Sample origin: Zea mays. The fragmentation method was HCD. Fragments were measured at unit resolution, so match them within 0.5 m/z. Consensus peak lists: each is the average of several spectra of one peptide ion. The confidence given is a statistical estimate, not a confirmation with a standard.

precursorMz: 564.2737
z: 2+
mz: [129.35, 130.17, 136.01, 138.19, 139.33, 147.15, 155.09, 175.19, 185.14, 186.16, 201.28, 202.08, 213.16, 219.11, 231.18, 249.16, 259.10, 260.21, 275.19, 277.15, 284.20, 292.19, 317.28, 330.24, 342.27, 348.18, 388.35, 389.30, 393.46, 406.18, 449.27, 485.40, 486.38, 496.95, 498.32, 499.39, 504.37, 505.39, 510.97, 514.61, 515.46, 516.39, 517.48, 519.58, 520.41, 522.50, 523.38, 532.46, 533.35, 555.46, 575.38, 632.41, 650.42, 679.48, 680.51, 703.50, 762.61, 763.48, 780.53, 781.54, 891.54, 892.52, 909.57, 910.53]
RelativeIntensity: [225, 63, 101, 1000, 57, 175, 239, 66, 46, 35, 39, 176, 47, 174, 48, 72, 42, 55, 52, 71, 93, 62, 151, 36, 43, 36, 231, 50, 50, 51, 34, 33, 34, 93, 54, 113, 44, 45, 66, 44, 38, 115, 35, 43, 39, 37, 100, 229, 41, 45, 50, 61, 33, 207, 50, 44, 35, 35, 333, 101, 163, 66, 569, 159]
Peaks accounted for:
147.15 y1
260.21 y2
317.28 y3
388.35 y4
516.39 y5
679.48 y6
780.53 y7
909.57 y8
219.11 b2
348.18 b3
449.27 b4
499.39 y5-17
763.48 y7-17
891.54 y8-18
201.28 b2-18
202.08 b2-17
330.24 b3-18
136.01 imm. Y
389.30 y4 isotope
517.48 y5 isotope
680.51 y6 isotope
781.54 y7 isotope
910.53 y8 isotope
Proposed peptide: AM[Oxidation]ETYQAGLK, near certain, 99%
Modifications: oxidation on M2; Explained intensity: 46%; Residues whose order the peaks leave open: A1-M2